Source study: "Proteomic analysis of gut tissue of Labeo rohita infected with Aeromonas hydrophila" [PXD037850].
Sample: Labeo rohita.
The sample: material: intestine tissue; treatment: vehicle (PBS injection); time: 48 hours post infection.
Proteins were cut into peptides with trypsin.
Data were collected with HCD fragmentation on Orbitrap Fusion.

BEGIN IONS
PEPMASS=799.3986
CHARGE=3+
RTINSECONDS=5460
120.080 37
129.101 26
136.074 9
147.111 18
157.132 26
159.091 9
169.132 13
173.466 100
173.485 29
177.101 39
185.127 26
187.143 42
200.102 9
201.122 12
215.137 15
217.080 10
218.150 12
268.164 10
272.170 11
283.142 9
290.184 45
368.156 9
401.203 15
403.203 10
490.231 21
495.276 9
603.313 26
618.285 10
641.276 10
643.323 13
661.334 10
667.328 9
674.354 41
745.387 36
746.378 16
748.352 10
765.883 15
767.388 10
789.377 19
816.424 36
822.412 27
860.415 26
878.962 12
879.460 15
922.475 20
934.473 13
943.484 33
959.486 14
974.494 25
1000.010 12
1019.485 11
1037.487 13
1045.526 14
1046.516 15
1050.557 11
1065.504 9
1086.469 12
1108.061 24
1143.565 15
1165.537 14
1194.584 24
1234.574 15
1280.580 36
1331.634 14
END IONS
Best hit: KSWESLSEAFSVASAAAALSNNR (fairly confident, 90%)
Theoretical neutral mass: 2395.1768 Da
Matched intensity: 24%
Protein: Dolichyl-diphosphooligosaccharide--protein glycosyltransferase subunit 2 (H4Q32_023586, A0ABQ8M8V6)
Organism: Labeo rohita
Measured neutral mass: 2395.174 Da
Fragment annotation: imm. F (120.080), imm. W (159.091), y3 (403.203), y4 (490.231), y5 (603.313), b5 (618.285), b12-H2O^2 (667.328), y6 (674.354), y7 (745.387), y8 (816.424), y10 (974.494), y11 (1045.526), b10 (1165.537), b11-H2O (1234.574)